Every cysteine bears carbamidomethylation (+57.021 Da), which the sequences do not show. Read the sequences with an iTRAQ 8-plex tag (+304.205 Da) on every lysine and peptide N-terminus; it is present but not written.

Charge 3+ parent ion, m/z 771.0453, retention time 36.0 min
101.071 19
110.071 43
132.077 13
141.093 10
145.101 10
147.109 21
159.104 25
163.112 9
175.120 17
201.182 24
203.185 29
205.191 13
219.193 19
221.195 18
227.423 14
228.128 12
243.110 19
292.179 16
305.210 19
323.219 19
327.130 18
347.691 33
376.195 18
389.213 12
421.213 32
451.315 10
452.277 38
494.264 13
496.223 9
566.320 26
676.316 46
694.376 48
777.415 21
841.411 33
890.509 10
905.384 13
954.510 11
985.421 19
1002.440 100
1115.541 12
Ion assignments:
imm. Q	101.071
imm. H	110.071
y(1)	175.120
internal-NQ	243.110
whole tag	305.210
internal-PND	327.130
y(3)	376.195
b(1)	452.277
y(4)-NH3	496.223
b(2)	566.320
y(5)	676.316
b(3)	694.376
b(4)-CH4SO	777.415
b(4)	841.411
b(5)-CH4SO	890.509
y(7)	905.384
b(5)	954.510
y(8)-NH3	985.421
y(8)	1002.440
y(9)	1115.541
Top hit: FNQM(ox)LNQIPNDYHSNR - secure, 99%
Error: +1.0 ppm; Bond coverage: 11 of 15; Observed mass: 2310.114 Da

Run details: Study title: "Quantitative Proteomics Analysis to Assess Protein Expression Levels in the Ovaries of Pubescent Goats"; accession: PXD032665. Organism(s): Capra hircus. The sample: strain: Anhui white goat; material: ovary; itraq mix: prepubertal and pubertal ovaries. The peptides result from digestion with trypsin. Instrument of acquisition: Q Exactive HF.